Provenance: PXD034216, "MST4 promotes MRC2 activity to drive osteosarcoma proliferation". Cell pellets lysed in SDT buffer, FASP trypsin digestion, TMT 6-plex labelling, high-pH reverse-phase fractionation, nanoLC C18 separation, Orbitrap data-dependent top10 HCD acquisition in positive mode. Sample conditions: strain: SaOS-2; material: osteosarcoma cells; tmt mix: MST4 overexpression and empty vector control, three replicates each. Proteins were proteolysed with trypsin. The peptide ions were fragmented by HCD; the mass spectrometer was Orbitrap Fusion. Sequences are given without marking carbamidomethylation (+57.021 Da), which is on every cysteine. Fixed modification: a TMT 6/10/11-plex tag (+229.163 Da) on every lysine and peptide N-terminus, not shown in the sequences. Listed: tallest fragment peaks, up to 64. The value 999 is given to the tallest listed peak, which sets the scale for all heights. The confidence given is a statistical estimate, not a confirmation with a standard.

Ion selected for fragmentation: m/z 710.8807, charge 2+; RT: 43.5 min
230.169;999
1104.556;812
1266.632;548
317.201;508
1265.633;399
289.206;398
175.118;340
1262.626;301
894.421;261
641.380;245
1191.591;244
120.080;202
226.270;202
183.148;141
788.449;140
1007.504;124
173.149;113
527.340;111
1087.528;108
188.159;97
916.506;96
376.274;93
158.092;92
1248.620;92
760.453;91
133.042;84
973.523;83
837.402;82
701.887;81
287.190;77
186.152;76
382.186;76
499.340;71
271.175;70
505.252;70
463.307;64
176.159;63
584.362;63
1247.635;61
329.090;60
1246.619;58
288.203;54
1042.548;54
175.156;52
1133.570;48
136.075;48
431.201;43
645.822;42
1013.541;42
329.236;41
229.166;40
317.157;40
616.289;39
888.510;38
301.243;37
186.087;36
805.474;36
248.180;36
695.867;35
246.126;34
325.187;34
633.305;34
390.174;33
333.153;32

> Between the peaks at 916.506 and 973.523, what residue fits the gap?
Here the gap is 57.017, a match for glycine (G) with its residue mass of 57.021.

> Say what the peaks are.
175.118 is y(1) +R; 288.203 is y(2) +L; 505.252 is y(4) +GC; 633.305 is y(5) +Q; 317.157 is y(5)++; 837.402 is y(7) +GF; 894.421 is y(8) +G; 1007.504 is y(9) +L; 1104.556 is y(10) +P; 317.201 is b(1) +S; 527.340 is b(3) +PL; 584.362 is b(4) +G; 641.380 is b(5) +G; 788.449 is b(6) +F; 916.506 is b(7) +Q; 973.523 is b(8) +G; 1133.570 is b(9) +C; 158.092 is y(1)-NH3; 271.175 is y(2)-NH3; 431.201 is y(3)-NH3; 616.289 is y(5)-NH3; 382.186 is y(6)-NH3++; 1087.528 is y(10)-NH3; 289.206 is a(1); 499.340 is a(3); 760.453 is a(6); 888.510 is a(7); 186.087 is int. QG; 325.187 is int. PLGG; 333.153 is int. GFQ; 390.174 is int. GGFQ; 120.080 is immonium F; 133.042 is immonium C(cam); 230.169 is intact tag

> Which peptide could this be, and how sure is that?
1. SPLGGFQGCLR | 0.99

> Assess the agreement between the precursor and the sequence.
Error -1.9 ppm vs. calculated m/z 710.8821.

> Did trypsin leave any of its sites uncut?
Missed sites: 0.

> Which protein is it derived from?
Contactin-associated protein-like 3B (CNTNAP3B, Q96NU0), residues 505 to 515 (not unique: other genes encoding it, 1).

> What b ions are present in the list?
b1, b3, b4, b5, b6, b7, b8 and b9.